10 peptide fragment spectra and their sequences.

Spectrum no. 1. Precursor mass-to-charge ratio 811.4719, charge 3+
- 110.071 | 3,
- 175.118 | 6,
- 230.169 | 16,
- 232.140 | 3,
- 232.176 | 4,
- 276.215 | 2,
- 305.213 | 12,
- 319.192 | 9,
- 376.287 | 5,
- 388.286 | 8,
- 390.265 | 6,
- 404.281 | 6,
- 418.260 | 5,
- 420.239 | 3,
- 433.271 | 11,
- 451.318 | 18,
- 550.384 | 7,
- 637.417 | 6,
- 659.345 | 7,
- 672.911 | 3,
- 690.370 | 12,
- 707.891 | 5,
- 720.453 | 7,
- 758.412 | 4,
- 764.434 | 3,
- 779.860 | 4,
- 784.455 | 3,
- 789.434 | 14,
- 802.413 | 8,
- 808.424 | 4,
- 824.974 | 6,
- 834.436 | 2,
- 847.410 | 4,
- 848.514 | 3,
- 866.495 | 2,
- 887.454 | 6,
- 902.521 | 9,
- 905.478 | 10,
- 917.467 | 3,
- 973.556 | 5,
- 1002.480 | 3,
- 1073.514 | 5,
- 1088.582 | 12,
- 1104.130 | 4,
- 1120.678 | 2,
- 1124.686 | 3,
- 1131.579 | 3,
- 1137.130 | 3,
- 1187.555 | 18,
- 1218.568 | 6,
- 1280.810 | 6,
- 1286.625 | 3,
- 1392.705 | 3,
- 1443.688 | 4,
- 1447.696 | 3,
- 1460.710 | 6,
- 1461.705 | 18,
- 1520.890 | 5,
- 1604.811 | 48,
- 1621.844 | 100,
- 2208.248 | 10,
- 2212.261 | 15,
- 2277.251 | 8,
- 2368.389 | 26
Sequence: [TMTpro]-QQEVIADK[TMTpro]QM[Oxidation]SVK[TMTpro] (0.99)
Monoisotopic mass: 2431.3926 Da
Matched intensity: 25%
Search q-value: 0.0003
Fragment annotation: 305.21 cleaved tag, 433.27 b1, 451.32 y1, 550.38 y2, 637.42 y3, 672.91 y6^2, 690.37 b3, 720.45 y4-CH4SO, 784.46 y4, 789.43 b4, 824.97 b9^2, 848.51 y5-CH4SO, 902.52 b5, 973.56 b6, 1088.58 b7, 1280.81 y6-CH4SO, 1520.89 b8

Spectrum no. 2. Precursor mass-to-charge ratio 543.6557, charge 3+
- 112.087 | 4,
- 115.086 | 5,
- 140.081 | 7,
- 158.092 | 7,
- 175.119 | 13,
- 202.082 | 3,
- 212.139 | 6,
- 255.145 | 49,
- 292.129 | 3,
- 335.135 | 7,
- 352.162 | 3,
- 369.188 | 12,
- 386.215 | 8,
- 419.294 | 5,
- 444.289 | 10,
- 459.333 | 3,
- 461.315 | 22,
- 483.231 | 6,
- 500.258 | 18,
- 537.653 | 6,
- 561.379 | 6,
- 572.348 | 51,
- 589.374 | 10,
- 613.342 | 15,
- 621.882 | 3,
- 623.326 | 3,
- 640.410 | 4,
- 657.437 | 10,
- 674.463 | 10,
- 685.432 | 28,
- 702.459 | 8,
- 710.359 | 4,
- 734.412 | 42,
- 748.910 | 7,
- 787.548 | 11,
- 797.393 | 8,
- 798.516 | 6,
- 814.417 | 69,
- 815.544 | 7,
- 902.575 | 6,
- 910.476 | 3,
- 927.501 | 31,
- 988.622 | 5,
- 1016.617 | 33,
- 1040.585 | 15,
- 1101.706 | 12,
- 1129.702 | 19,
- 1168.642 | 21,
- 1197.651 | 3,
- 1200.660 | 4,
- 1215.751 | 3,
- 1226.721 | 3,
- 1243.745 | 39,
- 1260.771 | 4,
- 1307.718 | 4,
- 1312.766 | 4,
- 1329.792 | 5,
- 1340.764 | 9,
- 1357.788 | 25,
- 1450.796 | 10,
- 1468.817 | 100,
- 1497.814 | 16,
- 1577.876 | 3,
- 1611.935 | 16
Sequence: [TMTpro]-RQIISNLNNPR (0.99)
Monoisotopic mass: 1627.9443 Da
Matched intensity: 68%
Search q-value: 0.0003
Fragment annotation: 112.09 immonium R-NH3, 158.09 y1-NH3, 175.12 y1, 202.08 internal-SN, 255.15 y2-NH3, 369.19 y3-NH3, 386.22 y3, 461.32 b1, 483.23 y4-NH3, 500.26 y4, 537.65 precursor-H2O^3, 561.38 a2, 572.35 b2-NH3, 589.37 b2, 613.34 y5, 674.46 a3, 685.43 b3-NH3, 702.46 b3, 710.36 y6-NH3, 787.55 a4, 797.39 y7-NH3, 798.52 b4-NH3, 814.42 y7, 815.54 b4, 902.58 b5, 910.48 y8-NH3, 927.50 y8, 988.62 a6, 1016.62 b6, 1040.59 y9, 1101.71 a7, 1129.70 b7, 1168.64 y10, 1215.75 a8, 1226.72 b8-NH3, 1243.75 b8, 1329.79 a9, 1340.76 b9-NH3, 1357.79 b9

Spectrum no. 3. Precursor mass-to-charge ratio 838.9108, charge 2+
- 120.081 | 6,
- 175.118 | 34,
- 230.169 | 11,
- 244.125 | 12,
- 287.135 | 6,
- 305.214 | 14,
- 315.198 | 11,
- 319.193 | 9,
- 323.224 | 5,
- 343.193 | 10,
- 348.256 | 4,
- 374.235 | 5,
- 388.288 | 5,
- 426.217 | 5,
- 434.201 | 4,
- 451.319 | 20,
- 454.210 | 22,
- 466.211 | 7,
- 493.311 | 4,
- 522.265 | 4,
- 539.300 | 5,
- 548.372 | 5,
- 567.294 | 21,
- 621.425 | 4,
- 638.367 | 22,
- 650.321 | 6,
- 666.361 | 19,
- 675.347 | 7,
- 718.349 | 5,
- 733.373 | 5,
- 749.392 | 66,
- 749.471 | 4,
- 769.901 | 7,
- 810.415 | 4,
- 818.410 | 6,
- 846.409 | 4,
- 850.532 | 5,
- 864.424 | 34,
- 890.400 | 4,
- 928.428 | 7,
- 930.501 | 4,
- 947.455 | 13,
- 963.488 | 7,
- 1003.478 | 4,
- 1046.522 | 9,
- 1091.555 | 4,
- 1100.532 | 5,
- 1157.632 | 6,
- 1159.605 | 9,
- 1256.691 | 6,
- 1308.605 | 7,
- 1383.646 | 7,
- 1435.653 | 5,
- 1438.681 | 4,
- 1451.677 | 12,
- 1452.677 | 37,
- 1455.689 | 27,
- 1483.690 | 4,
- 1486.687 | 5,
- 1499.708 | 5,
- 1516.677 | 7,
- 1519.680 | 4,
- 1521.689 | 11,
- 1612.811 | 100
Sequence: [+304.2071]-C[+45.9877]LVM[+15.9949]DVQAFER (0.90)
Fragment annotation: 120.08 immonium F, 175.12 y1, 287.14 y2-NH3, 305.21 cleaved tag, 426.22 a1, 434.20 y3-NH3, 454.21 b1, 522.27 y4, 539.30 a2, 567.29 b2, 638.37 a3, 650.32 y5, 666.36 b3, 749.39 y6, 846.41 y7-H2O, 864.42 y7, 928.43 b5, 947.46 y8-CH4SO, 963.49 b6-CH4SO, 1046.52 y9-CH4SO, 1091.56 b7-CH4SO, 1159.61 y10-CH4SO

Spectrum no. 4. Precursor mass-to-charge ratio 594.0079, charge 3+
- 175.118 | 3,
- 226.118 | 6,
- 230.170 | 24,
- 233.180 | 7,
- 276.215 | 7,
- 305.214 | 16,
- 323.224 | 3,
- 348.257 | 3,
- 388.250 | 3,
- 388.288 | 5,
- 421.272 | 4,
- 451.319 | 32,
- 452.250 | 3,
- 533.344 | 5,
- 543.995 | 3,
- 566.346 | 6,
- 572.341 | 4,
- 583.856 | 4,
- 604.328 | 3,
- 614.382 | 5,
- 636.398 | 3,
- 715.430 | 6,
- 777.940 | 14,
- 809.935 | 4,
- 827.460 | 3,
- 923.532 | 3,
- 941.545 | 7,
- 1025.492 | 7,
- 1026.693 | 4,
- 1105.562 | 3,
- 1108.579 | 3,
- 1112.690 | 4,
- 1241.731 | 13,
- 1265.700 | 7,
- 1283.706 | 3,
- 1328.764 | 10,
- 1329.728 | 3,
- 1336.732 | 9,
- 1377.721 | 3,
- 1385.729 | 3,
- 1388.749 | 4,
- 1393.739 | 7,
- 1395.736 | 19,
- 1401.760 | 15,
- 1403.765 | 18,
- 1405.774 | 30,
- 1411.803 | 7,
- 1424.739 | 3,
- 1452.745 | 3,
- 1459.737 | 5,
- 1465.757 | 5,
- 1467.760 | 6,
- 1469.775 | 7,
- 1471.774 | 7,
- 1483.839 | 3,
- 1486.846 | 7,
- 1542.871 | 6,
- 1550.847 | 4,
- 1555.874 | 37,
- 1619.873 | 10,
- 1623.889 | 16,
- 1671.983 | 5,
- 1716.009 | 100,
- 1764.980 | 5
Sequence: [TMTpro]-M[Oxidation]SENK[TMTpro]DK[TMTpro] (0.90)
Monoisotopic mass: 1779.0018 Da
Matched intensity: 16%
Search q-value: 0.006
Fragment annotation: 305.21 cleaved tag, 451.32 y1, 452.25 b1, 566.35 y2, 604.33 b3-CH4SO, 1112.69 y4, 1241.73 y5, 1265.70 b6-CH4SO, 1328.76 y6

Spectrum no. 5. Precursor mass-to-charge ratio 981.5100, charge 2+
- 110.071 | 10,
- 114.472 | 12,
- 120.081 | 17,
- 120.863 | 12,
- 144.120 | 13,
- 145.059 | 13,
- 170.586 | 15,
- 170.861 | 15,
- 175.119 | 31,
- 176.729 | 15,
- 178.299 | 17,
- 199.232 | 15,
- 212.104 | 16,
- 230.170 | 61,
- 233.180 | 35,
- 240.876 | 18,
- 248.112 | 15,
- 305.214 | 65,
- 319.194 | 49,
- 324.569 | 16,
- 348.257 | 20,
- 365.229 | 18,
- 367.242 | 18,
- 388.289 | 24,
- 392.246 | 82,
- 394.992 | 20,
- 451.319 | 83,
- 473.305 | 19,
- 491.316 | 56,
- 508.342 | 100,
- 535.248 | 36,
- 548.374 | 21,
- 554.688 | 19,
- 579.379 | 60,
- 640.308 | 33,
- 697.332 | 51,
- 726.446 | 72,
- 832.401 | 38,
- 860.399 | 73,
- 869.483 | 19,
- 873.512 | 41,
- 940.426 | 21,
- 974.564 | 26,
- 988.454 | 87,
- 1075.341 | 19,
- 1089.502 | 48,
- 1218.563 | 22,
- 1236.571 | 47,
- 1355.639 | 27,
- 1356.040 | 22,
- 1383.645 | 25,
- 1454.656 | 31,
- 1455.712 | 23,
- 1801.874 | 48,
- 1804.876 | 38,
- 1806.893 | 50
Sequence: [+304.2071]-SVC[+45.9877]GYQTFFAGK[+304.2071] (0.90)
Fragment annotation: 120.08 immonium F, 305.21 cleaved tag, 392.25 b1, 451.32 y1, 473.31 b2-H2O, 491.32 b2, 508.34 y2, 579.38 y3, 640.31 b3, 697.33 b4, 726.45 y4, 832.40 a5, 860.40 b5, 873.51 y5, 974.56 y6, 988.45 b6, 1089.50 b7, 1218.56 b8-H2O, 1236.57 b8, 1355.64 a9, 1383.65 b9

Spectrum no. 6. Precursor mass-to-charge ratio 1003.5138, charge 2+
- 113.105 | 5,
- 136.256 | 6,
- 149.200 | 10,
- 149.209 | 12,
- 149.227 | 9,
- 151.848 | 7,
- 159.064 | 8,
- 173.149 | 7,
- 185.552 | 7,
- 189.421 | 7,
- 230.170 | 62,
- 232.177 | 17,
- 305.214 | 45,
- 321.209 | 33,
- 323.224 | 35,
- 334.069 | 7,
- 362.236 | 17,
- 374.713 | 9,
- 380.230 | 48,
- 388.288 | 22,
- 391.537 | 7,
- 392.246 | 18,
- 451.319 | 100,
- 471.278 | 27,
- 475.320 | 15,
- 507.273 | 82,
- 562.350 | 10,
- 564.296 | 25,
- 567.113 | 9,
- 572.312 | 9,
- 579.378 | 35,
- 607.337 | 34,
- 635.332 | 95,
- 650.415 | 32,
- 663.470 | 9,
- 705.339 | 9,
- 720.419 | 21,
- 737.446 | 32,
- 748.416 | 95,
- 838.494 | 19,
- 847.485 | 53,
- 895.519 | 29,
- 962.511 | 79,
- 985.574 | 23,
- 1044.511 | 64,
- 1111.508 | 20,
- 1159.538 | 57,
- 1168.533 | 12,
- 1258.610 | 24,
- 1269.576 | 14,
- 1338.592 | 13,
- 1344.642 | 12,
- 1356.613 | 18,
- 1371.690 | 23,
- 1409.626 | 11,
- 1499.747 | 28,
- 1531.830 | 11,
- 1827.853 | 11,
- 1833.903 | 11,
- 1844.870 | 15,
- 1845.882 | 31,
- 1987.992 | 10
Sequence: [+304.2071]-SDGALVDC[+45.9877]GTSAQK[+304.2071] (0.90)
Fragment annotation: 305.21 cleaved tag, 392.25 b1, 451.32 y1, 507.27 b2, 562.35 y2-NH3, 564.30 b3, 579.38 y2, 607.34 a4, 635.33 b4, 650.42 y3, 720.42 y4-NH3, 737.45 y4, 748.42 b5, 838.49 y5, 847.49 b6, 895.52 y6, 962.51 b7, 1044.51 y7, 1111.51 b8, 1159.54 y8, 1168.53 b9, 1258.61 y9, 1269.58 b10, 1338.59 b11-H2O, 1356.61 b11, 1371.69 y10, 1409.63 b12-H2O, 1499.75 y12

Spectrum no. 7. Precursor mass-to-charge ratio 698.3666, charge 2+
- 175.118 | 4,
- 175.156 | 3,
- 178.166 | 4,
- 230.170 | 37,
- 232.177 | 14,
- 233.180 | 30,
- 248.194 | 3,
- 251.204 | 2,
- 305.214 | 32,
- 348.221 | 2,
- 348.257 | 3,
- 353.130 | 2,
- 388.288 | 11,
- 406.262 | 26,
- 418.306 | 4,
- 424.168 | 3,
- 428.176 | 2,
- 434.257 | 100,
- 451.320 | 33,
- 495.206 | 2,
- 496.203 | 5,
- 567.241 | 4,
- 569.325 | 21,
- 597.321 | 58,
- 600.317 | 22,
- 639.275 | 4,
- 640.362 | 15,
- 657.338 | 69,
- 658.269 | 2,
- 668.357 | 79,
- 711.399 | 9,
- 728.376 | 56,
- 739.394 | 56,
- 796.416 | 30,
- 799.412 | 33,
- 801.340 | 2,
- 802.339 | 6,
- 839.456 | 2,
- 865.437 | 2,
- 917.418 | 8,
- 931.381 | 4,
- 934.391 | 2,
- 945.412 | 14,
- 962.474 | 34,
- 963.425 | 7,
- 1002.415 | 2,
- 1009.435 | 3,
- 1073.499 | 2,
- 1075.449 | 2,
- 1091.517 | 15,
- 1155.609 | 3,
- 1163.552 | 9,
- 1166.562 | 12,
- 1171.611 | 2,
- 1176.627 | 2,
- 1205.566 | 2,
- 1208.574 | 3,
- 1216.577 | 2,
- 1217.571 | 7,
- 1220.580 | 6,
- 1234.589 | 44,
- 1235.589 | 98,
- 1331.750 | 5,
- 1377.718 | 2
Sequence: [+304.2071]-EYAAGC[+45.9877]K[+304.2071] (0.90)
Fragment annotation: 305.21 cleaved tag, 406.26 a1, 434.26 b1, 451.32 y1, 569.33 a2, 597.32 b2, 600.32 y2, 640.36 a3, 657.34 y3, 668.36 b3, 711.40 a4, 728.38 y4, 739.39 b4, 796.42 b5, 799.41 y5, 917.42 a6, 945.41 b6, 962.47 y6

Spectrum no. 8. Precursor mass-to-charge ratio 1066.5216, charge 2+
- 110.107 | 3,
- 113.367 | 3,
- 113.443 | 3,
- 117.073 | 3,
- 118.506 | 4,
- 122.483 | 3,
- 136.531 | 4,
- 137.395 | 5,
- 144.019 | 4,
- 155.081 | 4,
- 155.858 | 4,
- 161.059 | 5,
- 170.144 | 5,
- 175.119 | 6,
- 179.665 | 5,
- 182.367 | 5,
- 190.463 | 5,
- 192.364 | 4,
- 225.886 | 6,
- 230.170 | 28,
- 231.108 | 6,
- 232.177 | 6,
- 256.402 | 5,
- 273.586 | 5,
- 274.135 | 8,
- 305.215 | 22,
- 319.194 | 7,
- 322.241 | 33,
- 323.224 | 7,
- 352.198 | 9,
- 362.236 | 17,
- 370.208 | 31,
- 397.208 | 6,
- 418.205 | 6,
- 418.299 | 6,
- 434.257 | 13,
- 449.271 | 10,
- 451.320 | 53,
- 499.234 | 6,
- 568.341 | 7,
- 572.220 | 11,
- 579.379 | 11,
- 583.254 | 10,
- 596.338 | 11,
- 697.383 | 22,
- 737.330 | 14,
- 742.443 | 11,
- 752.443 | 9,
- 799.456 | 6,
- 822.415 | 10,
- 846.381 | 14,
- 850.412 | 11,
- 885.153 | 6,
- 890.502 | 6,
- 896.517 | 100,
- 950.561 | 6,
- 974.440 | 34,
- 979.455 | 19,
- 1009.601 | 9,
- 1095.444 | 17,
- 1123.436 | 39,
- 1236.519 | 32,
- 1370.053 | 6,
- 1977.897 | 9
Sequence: [+304.2071]-GSFTC[+45.9877]QC[+45.9877]LPGYQK[+304.2071] (0.90)
Fragment annotation: 155.08 internal-PG, 305.22 cleaved tag, 362.24 b1, 449.27 b2, 451.32 y1, 568.34 a3, 579.38 y2, 596.34 b3, 697.38 b4, 742.44 y3, 799.46 y4, 846.38 b5, 896.52 y5, 974.44 b6, 1009.60 y6, 1095.44 a7, 1123.44 b7, 1236.52 b8

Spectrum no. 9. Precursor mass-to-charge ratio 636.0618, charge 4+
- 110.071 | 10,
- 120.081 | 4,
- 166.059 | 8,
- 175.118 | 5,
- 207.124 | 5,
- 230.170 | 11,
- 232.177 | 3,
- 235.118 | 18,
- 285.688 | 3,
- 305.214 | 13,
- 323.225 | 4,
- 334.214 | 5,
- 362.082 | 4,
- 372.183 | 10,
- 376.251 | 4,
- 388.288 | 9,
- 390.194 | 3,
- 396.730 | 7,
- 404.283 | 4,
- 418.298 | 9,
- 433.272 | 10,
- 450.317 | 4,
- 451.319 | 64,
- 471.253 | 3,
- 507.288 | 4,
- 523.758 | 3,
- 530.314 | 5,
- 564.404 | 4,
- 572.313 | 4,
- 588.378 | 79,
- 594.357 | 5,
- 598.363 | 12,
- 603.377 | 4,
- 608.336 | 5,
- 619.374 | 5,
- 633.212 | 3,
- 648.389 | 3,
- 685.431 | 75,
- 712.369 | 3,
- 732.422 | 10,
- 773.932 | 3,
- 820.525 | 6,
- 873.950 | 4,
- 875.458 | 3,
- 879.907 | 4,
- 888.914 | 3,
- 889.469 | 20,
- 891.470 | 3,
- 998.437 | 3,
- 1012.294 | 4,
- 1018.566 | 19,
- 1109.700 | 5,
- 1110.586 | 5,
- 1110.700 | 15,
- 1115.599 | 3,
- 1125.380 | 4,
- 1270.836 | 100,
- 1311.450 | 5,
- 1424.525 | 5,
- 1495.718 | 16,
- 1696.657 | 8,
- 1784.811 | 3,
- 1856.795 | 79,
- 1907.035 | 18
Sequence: [+304.2071]-QLGELC[+45.9877]TERDPC[+45.9877]DPHK[+304.2071] (0.90)
Fragment annotation: 110.07 immonium H, 207.12 internal-PH-CO, 235.12 internal-PH, 305.21 cleaved tag, 362.08 internal-DPC[+45.9877], 433.27 b1, 451.32 y1, 523.76 y6^2, 588.38 y2, 603.38 b3, 685.43 y3, 732.42 b4, 998.44 y14^2, 1495.72 b10, 1856.80 b13

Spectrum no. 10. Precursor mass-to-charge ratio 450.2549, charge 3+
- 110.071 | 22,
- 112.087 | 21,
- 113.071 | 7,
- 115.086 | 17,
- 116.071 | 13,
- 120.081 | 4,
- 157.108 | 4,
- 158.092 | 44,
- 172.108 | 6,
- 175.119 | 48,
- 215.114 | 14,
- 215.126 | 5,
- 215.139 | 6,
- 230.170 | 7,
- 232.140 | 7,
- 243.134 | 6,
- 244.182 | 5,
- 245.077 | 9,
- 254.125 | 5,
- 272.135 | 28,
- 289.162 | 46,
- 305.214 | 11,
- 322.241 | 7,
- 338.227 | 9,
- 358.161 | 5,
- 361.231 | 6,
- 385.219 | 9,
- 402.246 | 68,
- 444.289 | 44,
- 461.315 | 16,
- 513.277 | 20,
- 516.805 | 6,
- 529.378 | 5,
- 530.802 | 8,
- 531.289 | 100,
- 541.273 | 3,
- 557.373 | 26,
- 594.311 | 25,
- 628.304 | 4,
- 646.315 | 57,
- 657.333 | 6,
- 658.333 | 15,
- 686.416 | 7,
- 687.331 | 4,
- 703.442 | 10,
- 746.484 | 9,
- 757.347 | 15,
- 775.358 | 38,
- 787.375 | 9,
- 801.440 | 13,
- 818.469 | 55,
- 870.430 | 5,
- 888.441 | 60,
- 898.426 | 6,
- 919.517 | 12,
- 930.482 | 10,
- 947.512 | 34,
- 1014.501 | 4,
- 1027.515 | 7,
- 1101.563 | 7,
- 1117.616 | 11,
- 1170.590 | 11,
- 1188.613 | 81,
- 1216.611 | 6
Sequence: [TMTpro]-RLEDELGGR (0.99)
Monoisotopic mass: 1347.7431 Da
Matched intensity: 70%
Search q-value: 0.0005
Fragment annotation: 112.09 immonium R-NH3, 157.11 y1-H2O, 158.09 y1-NH3, 175.12 y1, 215.11 y2-NH3, 215.14 internal-LE-CO, 232.14 y2, 243.13 internal-LE, 245.08 internal-ED, 272.14 y3-NH3, 289.16 y3, 305.21 cleaved tag, 358.16 internal-LED, 385.22 y4-NH3, 402.25 y4, 461.32 b1, 513.28 y5-H2O, 530.80 b6^2, 531.29 y5, 557.37 b2-NH3, 628.30 y6-H2O, 646.32 y6, 686.42 b3-NH3, 703.44 b3, 757.35 y7-H2O, 775.36 y7, 801.44 b4-NH3, 818.47 b4, 870.43 y8-H2O, 888.44 y8, 919.52 a5, 930.48 b5-NH3, 947.51 b5, 1117.62 b7

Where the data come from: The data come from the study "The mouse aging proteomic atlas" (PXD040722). The biological source of the sample is Mus musculus. Digest: trypsin. Instrument of acquisition: Orbitrap Fusion Lumos.